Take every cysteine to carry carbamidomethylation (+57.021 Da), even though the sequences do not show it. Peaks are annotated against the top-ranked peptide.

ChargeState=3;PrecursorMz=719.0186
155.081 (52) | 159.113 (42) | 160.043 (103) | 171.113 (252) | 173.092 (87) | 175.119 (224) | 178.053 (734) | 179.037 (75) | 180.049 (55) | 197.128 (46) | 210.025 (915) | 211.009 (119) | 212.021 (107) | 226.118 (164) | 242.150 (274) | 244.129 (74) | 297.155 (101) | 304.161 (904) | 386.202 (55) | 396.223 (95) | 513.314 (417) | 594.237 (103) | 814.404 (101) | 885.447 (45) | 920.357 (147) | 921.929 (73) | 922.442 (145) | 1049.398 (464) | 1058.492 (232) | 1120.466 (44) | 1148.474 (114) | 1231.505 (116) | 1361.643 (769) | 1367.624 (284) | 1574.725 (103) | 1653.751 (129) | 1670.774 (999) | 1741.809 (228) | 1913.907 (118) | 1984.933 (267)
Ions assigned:
175.119	y1
304.161	y2
1361.643	y11
1670.774	y14
1741.809	y15
921.929	y16++
1913.907	y17
1984.933	y18
171.113	b2
242.150	b3
1653.751	y14-NH3
396.223	b5-H2O
155.081	int. AT-H2O
173.092	int. AT
226.118	int. AAT-H2O
244.129	int. AAT
ID: AVAATAPPDAPNREEVFDER (confidence 90%)
Theoretical neutral mass: 2154.0342 Da; Precursor error: -0.1 ppm; Share of listed intensity explained: 50%; Source protein: Vinculin (VCL, P18206); Stretches of unproven order: A1-V2, P7-D9, A10-D18

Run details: The biological material was derived from Homo sapiens. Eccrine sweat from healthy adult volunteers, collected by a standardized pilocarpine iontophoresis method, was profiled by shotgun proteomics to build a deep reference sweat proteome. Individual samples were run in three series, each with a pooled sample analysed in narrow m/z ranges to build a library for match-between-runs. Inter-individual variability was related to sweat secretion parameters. Recorded for this sample: material: eccrine sweat; clinical group: healthy. Protein cleavage by trypsin. Analysis was carried out on Q Exactive Plus. Peaks come from MaxQuant's processed lists, in which most multiply charged fragments are given as 1+.